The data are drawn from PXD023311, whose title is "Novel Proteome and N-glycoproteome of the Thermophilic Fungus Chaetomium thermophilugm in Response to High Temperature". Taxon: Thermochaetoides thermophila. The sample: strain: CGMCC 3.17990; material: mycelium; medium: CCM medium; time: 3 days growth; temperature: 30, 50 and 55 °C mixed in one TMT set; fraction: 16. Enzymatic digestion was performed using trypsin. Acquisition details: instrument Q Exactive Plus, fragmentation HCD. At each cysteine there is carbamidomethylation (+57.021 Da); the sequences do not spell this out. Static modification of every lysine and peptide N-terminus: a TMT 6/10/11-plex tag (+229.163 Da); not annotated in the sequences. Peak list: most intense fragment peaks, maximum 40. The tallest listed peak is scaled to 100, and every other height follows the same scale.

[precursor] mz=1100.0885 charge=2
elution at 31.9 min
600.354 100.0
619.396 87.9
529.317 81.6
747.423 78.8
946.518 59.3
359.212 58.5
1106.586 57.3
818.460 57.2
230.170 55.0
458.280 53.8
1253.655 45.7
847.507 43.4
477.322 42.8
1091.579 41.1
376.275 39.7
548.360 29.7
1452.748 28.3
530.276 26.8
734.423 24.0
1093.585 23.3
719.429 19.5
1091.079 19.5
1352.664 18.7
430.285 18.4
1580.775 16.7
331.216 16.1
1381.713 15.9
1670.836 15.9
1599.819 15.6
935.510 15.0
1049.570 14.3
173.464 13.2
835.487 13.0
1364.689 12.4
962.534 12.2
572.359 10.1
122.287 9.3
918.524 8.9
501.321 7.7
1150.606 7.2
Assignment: EVAAFAQFGSDLDAATK
Conf.: secure
Modified residues: only the fixed ones
Calculated mass: 2198.1625 Da
Error: -0.0 ppm
Bond coverage: 16 of 16
Order not shown by the fragments: none
Annotation: whole tag (230.170), a1+ (331.216), b1+ (359.212), y1+ (376.275), a2+ (430.285), b2+ (458.280), y2+ (477.322), a3+ (501.321), b3+ (529.317), y3+ (548.360), a4+ (572.359), b4+ (600.354), y4+ (619.396), a5+ (719.429), y5+ (734.423), b5+ (747.423), b6+ (818.460), y6+ (847.507), a7+ (918.524), b7+ (946.518), y7+ (962.534), y8+ (1049.570), p-H2O++ (1091.079), p-NH3++ (1091.579), b8+ (1093.585), y9+ (1106.586), b9+ (1150.606), y10+ (1253.655), b11+ (1352.664), y11-NH3+ (1364.689), y11+ (1381.713), y12+ (1452.748), b13+ (1580.775), y13+ (1599.819)